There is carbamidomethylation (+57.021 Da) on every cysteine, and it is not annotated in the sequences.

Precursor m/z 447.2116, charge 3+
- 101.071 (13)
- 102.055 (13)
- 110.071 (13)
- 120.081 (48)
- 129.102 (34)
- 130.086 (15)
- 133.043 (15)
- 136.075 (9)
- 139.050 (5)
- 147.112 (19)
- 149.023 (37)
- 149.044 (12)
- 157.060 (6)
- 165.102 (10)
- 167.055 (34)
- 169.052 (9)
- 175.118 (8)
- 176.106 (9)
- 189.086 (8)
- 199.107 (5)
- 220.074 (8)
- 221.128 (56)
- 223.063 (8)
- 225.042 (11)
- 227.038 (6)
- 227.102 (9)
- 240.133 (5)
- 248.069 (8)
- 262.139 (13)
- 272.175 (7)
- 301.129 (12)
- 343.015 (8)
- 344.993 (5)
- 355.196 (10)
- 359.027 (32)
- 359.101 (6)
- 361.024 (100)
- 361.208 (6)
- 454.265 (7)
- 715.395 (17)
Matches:
1) TFCSEPEKVDK [90%]
Modifications: only the fixed ones
Elemental formula: C57H90N14O21S
Monoisotopic mass: 1338.6126 Da
Mass error: +0.3 ppm
Bonds covered: 4 of 10
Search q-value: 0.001
Protein match: Ceruloplasmin (Cp, P13635)
Position in protein: 237-247
Peaks accounted for: a2 221.13, immonium F 120.08, y1-H2O 129.10, y1 147.11, y6 715.40, y1-NH3 130.09, immonium C(cam) 133.04, y2 262.14, immonium E 102.06, int PEK 355.20, int PEKV 454.27, y3 361.21

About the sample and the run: The sample was sourced from Rattus norvegicus. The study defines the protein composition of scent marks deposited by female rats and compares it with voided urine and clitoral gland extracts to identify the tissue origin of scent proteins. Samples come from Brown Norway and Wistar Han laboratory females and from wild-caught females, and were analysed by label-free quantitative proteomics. Experimental condition: method: nanoLC-MS/MS, data-dependent acquisition, label-free. The digesting enzyme was trypsin.